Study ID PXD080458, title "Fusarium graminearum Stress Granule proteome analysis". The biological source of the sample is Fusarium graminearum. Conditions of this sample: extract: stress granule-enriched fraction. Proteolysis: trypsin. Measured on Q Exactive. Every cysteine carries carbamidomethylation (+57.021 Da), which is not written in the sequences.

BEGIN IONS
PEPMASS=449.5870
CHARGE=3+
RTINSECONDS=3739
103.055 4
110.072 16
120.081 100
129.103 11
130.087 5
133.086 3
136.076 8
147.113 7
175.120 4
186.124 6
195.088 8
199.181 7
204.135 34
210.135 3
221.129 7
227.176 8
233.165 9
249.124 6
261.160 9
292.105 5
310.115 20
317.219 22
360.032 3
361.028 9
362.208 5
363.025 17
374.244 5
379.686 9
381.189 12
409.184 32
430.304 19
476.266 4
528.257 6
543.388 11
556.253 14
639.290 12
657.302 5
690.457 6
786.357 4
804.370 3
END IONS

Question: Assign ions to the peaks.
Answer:
m/z 147.11: y_1 +K
m/z 204.14: y_2 +G
m/z 317.22: y_3 +L
m/z 430.30: y_4 +L
m/z 543.39: y_5 +I
m/z 690.46: y_6 +F
m/z 195.09: b_2 +HG
m/z 310.12: b_3 +D
m/z 409.18: b_4 +V
m/z 556.25: b_5 +F
m/z 657.30: b_6 +T
m/z 804.37: b_7 +F
m/z 129.10: y_1-H2O
m/z 130.09: y_1-NH3
m/z 186.12: y_2-H2O
m/z 292.11: b_3-H2O
m/z 639.29: b_6-H2O
m/z 786.36: b_7-H2O
m/z 381.19: a_4
m/z 528.26: a_5
m/z 199.18: internal-IL-CO
m/z 221.13: internal-FT-CO
m/z 227.18: internal-IL
m/z 233.17: internal-FI-CO
m/z 249.12: internal-FT
m/z 261.16: internal-FI
m/z 362.21: internal-TFI
m/z 374.24: internal-FIL
m/z 110.07: immonium H
m/z 120.08: immonium F

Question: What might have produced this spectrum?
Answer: HGDVFTFILLGK
Reliability: 99%

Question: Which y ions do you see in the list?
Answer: y1, y2, y3, y4, y5 and y6.

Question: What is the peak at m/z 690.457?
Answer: The peak at m/z 690.457 is assigned to y_6, which represents the last 6 residues (FILLGK), charge 1+.